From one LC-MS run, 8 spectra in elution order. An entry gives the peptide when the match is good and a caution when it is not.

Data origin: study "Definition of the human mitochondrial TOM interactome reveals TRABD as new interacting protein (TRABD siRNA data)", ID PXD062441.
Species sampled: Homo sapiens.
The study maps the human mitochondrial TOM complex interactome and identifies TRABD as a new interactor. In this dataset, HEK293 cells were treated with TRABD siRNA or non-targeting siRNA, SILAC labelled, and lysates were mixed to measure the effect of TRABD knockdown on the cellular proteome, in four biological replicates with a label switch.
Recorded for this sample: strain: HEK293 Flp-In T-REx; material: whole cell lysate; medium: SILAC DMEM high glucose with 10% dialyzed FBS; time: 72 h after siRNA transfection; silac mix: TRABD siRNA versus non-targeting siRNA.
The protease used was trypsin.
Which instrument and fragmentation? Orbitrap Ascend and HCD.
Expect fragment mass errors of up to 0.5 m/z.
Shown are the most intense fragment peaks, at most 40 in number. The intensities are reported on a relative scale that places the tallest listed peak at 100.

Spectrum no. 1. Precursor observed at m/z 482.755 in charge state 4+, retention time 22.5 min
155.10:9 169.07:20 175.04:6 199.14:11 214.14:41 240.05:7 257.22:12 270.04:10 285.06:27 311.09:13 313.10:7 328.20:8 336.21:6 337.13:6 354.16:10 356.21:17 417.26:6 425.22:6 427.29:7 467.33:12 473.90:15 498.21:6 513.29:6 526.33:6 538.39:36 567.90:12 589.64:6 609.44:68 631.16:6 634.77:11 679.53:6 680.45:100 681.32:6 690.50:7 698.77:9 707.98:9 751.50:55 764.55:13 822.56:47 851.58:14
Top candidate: IISSIEQK[Label:13C(6)15N(2)]EENK[Label:13C(6)15N(2)]GGEDK[Label:13C(6)15N(2)] [low, 40%]; alternatively other [low, 60%]
Annotation: [(851.58, "y15^2"), (764.55, "y13^2"), (257.22, "y5^2"), (199.14, "a2"), (270.04, "y2"), (707.98, "y12^2"), (155.10, "y1"), (513.29, "y5")]

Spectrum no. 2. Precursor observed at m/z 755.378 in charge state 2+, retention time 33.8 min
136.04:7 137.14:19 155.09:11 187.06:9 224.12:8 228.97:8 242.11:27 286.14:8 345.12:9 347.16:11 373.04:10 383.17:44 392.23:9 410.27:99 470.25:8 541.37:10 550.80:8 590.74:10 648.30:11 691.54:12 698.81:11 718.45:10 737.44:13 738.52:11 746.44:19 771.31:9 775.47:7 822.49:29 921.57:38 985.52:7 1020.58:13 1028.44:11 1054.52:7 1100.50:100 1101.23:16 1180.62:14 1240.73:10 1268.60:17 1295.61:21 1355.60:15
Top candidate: LTDC[Carbamidomethyl]VVMR[Label:13C(6)15N(4)]DPASK[Label:13C(6)15N(2)] [high, 99%]
Cleavages seen: 11 of 12; Residues the ladder does not order: P10-A11
Annotation: [(1100.50, "b9"), (410.27, "y4"), (921.57, "y8"), (822.49, "y7"), (242.11, "y2"), (1295.61, "y11"), (137.14, "y1-H2O"), (746.44, "precursor-H2O^2"), (1268.60, "b11"), (1355.60, "b12"), (1180.62, "y10"), (1020.58, "y9"), (691.54, "y6"), (698.81, "y12^2"), (648.30, "y11^2"), (155.09, "y1"), (392.23, "y4-H2O"), (187.06, "a2"), (224.12, "y2-H2O"), (550.80, "b9^2"), (985.52, "b8")]

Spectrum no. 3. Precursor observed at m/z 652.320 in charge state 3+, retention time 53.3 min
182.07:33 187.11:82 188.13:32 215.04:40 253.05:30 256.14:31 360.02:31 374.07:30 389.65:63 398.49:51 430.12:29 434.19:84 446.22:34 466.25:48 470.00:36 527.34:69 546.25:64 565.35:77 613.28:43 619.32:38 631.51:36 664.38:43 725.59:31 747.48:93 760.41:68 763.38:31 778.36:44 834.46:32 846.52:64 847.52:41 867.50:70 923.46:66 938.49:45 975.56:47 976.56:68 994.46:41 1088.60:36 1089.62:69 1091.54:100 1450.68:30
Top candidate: none found

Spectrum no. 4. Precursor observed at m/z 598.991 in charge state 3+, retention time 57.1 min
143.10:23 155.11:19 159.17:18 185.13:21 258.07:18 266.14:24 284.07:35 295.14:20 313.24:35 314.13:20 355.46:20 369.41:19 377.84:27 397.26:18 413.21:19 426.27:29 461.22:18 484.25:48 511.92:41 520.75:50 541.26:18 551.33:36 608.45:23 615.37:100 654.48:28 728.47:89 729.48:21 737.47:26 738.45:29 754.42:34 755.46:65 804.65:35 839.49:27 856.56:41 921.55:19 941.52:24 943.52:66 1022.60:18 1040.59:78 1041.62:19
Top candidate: FK[Label:13C(6)15N(2)]EQLTPSQIMSLEK[Label:13C(6)15N(2)] [high, 99%]
Cleavages seen: 11 of 14; Residues the ladder does not order: F1-E3, L13-E14
Annotation: [(615.37, "y5"), (728.47, "y6"), (1040.59, "y9"), (943.52, "y8"), (755.46, "b6"), (520.75, "y9^2"), (484.25, "y4"), (856.56, "y7"), (284.07, "y2 or b2"), (738.45, "b6-NH3"), (654.48, "b5"), (839.49, "y7-NH3"), (737.47, "b6-H2O"), (266.14, "b2-H2O or y2-H2O"), (729.48, "y6 iso1"), (413.21, "b3"), (155.11, "y1"), (1041.62, "y9 iso1"), (921.55, "b8-H2O"), (397.26, "y3"), (1022.60, "y9-H2O"), (541.26, "b4")]

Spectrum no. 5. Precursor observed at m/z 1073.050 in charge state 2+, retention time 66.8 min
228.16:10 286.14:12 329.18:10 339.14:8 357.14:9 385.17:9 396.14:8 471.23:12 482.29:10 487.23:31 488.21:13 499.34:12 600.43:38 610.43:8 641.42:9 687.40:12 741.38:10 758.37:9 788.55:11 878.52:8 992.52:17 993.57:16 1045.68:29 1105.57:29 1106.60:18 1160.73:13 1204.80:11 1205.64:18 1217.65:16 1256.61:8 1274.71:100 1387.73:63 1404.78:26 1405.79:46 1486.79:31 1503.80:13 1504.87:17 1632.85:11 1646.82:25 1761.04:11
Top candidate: GITNLC[Carbamidomethyl]VIGGDGSLTGANLFR[Label:13C(6)15N(4)] [low, 60%]; alternatively GITNLC[Carbamidomethyl]VIGGDGSLTGANIFR[Label:13C(6)15N(4)] [very low, 30%]
I/L variants: identical fragment masses.
Annotation (top candidate): [(1274.71, "y13"), (1387.73, "y14"), (600.43, "y12-H2O^2"), (1486.79, "y15"), (1045.68, "y10"), (1646.82, "y16"), (1217.65, "y12"), (1160.73, "y11"), (471.23, "a5"), (499.34, "b5"), (687.40, "y6"), (788.55, "y7"), (741.38, "b7-NH3"), (482.29, "b5-NH3"), (641.42, "b6-H2O"), (758.37, "b7"), (1256.61, "y13-H2O")]

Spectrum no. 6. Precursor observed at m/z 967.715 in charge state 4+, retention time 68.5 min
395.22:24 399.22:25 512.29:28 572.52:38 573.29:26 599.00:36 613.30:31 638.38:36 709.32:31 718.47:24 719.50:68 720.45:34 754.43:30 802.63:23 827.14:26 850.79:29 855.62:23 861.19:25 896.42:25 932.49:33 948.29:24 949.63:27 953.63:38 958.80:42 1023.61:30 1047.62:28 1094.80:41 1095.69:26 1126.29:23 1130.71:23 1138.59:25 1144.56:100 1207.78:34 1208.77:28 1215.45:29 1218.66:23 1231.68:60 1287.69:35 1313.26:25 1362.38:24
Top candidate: GHGFITPADGGPDIFLHISDVEGEYVPVEGDEVTYK[Label:13C(6)15N(2)] [fairly high, 90%]
Cleavages seen: 9 of 35; Residues the ladder does not order: G1-F4, P7-D9, G10-E22, G23-E24, V28-K36
Annotation: [(1144.56, "y10"), (1231.68, "b24^2"), (953.63, "y25^3 or b10"), (613.30, "b6"), (1047.62, "y9"), (512.29, "b5"), (1138.59, "b22^2"), (399.22, "b4"), (1313.26, "b25^2"), (896.42, "b9")]

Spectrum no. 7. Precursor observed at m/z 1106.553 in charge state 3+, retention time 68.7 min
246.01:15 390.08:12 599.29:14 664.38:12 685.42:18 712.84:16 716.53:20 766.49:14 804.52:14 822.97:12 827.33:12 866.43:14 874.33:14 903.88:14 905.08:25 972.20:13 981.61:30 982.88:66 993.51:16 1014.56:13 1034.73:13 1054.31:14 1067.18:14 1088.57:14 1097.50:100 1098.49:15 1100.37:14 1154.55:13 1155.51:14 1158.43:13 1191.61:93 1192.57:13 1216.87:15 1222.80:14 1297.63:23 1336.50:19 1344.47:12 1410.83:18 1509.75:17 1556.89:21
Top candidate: [Carbamidomethyl]-MKEIAEAYLGYPVTNAVITVPAYFNDSQR [very low, 25%]; alternatively M[Carbamidomethyl]KEIAEAYLGYPVTNAVITVPAYFNDSQR [very low, 10%]; alternatively other [medium, 65%]
The fragments leave the site open.
Annotation (top candidate): [(1097.50, "y9"), (905.08, "b16^2"), (1297.63, "y11"), (1410.83, "y12"), (1509.75, "y13"), (712.84, "b12^2"), (993.51, "b8"), (1098.49, "y9 iso1"), (766.49, "y6"), (1088.57, "b9-H2O")]

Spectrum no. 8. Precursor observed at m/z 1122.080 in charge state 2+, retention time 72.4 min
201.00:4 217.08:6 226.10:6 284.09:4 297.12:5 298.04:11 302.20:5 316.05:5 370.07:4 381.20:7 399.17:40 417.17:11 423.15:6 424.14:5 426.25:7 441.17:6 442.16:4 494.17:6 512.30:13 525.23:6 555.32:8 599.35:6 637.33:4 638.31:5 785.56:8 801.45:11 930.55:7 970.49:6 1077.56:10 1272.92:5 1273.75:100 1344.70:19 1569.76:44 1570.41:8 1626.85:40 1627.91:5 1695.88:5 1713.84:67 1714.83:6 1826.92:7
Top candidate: DTVTISGPQAPVFEFVEQLR[Label:13C(6)15N(4)] [high, 99%]
Cleavages seen: 13 of 19; Residues the ladder does not order: D1-T2, P8-Q9, P11-V12, F15-V16, Q18-R20
Annotation: [(1273.75, "y10"), (1713.84, "y15"), (1569.76, "y13"), (399.17, "b4-H2O"), (1626.85, "y14"), (1344.70, "y11"), (512.30, "b5-H2O"), (417.17, "b4"), (298.04, "b3-H2O"), (801.45, "y6"), (1077.56, "y8"), (785.56, "y13^2"), (555.32, "y4"), (930.55, "y7"), (1826.92, "y16"), (426.25, "y3"), (217.08, "b2"), (970.49, "b10"), (599.35, "b6-H2O"), (1714.83, "y15 iso1"), (316.05, "b3"), (1627.91, "y14 iso1"), (1695.88, "y15-H2O")]